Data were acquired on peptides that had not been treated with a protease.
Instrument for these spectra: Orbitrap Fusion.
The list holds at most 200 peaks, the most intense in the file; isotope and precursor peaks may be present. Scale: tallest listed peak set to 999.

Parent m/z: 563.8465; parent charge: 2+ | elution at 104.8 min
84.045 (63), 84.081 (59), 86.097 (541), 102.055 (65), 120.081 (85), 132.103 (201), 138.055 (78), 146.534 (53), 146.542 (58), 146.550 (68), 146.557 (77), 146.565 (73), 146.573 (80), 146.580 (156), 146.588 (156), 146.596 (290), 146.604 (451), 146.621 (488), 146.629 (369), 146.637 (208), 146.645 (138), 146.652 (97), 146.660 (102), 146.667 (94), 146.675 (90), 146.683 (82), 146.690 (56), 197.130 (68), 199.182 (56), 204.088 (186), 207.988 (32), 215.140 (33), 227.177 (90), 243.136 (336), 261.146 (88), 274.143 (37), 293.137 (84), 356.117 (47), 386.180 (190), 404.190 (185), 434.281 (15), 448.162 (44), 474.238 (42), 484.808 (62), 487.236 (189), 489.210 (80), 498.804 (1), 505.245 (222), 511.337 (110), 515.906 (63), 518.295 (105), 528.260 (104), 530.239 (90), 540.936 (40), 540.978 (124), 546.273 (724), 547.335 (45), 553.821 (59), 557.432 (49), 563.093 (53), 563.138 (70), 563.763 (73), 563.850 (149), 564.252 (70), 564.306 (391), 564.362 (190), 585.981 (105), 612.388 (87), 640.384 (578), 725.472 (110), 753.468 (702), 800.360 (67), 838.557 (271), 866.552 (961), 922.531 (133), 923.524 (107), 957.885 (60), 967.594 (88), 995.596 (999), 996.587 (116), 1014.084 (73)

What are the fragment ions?
995.596 b8, 866.552 b7, 753.468 b6, 640.384 b5, 86.097 Imm-L/I, 243.136 y2-H2O, 838.557 a7, 132.103 y1, 563.850 prec^2+, 725.472 a6, 511.337 b4, 261.146 y2, 612.388 a5, 102.055 Imm-E, 84.045 Imm-E-H2O

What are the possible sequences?
RLLQELLEL
Confidence in the match: confident

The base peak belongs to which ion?
The peak at m/z 995.596 is b8: the first 8 residues (RLLQELLE), charge 1+.